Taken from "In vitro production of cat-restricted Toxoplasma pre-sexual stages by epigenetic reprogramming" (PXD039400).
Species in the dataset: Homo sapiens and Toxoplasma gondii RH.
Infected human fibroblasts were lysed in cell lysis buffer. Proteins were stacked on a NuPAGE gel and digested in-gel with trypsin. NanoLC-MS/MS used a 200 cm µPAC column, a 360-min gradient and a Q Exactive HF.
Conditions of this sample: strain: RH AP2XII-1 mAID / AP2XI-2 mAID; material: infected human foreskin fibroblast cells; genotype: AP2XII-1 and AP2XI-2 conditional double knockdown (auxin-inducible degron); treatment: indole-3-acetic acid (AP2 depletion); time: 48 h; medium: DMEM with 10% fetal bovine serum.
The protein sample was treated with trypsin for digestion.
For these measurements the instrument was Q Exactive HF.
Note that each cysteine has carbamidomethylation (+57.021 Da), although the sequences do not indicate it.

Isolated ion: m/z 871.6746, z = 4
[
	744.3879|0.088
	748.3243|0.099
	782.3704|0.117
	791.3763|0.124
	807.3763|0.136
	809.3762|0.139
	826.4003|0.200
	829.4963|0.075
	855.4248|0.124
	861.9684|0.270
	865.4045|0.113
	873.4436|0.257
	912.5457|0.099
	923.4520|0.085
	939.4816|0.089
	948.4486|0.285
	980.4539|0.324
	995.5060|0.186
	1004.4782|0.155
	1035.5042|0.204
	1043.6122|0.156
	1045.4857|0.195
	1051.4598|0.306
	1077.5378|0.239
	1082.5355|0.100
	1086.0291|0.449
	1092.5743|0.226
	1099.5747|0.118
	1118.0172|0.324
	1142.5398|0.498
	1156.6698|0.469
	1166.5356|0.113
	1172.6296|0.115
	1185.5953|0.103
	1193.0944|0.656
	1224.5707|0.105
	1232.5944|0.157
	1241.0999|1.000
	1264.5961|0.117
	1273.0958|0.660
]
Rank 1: AQIAVDNNIPVNFQSLDYFDRQEFVEM[Oxidation]HK - about even
Fragment assignments: {"y15²⁺": 980.4539, "y17²⁺": 1118.0172, "y19²⁺": 1224.5707, "y20²⁺": 1273.0958, "b8": 826.4003, "b9": 939.4816, "y8-H2O": 1045.4857, "y15-CH4SO²⁺": 948.4486, "y18-NH3²⁺": 1166.5356, "y20-CH4SO²⁺": 1241.0999, "y20-NH3²⁺": 1264.5961, "b8-NH3": 809.3762}